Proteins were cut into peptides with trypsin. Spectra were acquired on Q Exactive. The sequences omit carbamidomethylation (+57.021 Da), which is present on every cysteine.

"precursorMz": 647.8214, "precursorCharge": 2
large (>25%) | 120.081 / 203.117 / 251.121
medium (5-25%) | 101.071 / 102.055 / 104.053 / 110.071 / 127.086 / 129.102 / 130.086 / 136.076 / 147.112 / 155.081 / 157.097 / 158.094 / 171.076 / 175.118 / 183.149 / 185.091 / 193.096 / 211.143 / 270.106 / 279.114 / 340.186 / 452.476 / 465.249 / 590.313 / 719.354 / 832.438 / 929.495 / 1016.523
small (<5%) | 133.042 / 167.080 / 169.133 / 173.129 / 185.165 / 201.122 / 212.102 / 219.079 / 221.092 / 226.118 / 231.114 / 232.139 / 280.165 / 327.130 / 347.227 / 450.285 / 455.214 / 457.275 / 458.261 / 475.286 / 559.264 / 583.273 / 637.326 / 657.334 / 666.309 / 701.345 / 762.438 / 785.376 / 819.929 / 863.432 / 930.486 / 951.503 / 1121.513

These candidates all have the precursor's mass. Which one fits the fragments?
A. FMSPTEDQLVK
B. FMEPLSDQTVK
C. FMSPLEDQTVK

Answer: C
The b and y ion matches total 6 for A, 6 for B and 10 for C.

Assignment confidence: confident, 99%
Fragment matches: immonium Q 101.071, immonium E 102.055, immonium M 104.053, immonium F 120.081, y1-18 129.102, y1-17 130.086, y1 147.112, internal SP-28 157.097, internal SP-18 167.080, internal TV-28 173.129, internal PL-28 183.149, internal SP 185.091, internal TV 201.122, internal PL 211.143, internal MS 219.079, a2 251.121, b2 279.114, internal PLE 340.186, y3 347.227, internal PLED 455.214, y4-18 457.275, y4-17 458.261, y8(2+) 465.249, y4 475.286, internal PLEDQ 583.273, y5 590.313, y6-18 701.345, y6 719.354, y7 832.438, y8 929.495, y9 1016.523